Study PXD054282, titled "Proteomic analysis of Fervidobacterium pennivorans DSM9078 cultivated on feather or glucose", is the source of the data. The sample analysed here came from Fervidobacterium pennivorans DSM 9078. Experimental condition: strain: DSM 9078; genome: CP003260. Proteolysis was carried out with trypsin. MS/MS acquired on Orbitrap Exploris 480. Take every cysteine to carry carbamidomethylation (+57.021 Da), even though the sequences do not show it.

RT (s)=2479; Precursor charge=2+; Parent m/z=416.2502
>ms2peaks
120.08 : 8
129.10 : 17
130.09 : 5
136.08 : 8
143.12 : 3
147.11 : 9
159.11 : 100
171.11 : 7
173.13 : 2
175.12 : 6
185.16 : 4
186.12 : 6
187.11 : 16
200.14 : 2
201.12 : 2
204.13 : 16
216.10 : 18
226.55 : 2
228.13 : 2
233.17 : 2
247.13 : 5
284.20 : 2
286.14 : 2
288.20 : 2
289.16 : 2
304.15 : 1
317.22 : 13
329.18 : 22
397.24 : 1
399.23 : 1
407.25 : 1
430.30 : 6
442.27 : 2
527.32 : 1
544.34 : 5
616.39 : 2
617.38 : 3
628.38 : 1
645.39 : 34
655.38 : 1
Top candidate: SVTNLLGK, 99%
Mods: none | Formula: C36H66N10O12 | Explained intensity: 85% | Bond coverage: 6 of 7 | Protein match: Theronine dehydrogenase-like Zn-dependent dehydrogenase (Ferpe_1637, H9UDV2) | Protein positions: 170-177 | Precursor neutral mass: 830.486 Da | Termini: one end was not made by the enzyme
Annotation:
129.10,y(1)-H2O
130.09,y(1)-NH3
143.12,internal LG-CO
147.11,y(1)
159.11,a(2)
171.11,internal LG
173.13,internal VT-CO
186.12,y(2)-H2O
187.11,b(2)
200.14,internal NL-CO
201.12,internal VT
204.13,y(2)
216.10,internal TN
228.13,internal NL
284.20,internal LLG
317.22,y(3)
329.18,internal TNL
407.25,precursor-H2O²⁺
430.30,y(4)
442.27,internal TNLL
527.32,y(5)-NH3
544.34,y(5)
645.39,y(6)